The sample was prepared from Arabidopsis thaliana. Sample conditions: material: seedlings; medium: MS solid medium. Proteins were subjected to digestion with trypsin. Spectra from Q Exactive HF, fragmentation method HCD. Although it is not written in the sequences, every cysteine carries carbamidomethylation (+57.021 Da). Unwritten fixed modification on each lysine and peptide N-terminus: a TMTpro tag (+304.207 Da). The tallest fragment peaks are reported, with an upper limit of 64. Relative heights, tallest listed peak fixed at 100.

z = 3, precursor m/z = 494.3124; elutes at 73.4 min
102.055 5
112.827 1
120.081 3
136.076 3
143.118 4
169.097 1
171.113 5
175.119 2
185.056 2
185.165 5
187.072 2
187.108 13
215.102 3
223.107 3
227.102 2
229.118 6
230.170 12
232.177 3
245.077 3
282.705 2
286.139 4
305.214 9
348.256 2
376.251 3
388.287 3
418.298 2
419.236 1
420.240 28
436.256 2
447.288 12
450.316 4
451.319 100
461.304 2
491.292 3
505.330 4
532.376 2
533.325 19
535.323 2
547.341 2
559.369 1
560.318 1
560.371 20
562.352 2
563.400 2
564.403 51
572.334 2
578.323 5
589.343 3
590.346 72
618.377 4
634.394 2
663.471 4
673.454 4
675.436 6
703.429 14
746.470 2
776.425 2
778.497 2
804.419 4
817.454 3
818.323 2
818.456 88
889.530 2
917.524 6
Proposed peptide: DLGLDVIK
Certainty: 99%
Monoisotopic mass: 1479.9158 Da | Precursor mass error: -0.3 ppm | Bonds covered: 7 of 7 | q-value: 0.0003 | Measured neutral mass: 1479.915 Da | Residues the ladder does not order: none
Fragment matches:
y1: 451.319
y2: 564.403
y2++: 282.705
y3: 663.471
y4: 778.497
b1: 420.240
b2: 533.325
b3: 590.346
b4: 703.429
b5: 818.456
b6: 917.524
b3-H2O: 572.334
a2: 505.330
a3: 562.352
a4: 675.436
a6: 889.530
int(LG-CO): 143.118
int(LG): 171.113
int(DV-CO): 187.108
int(DV): 215.102
int(LD): 229.118
int(GLD): 286.139
whole tag: 305.214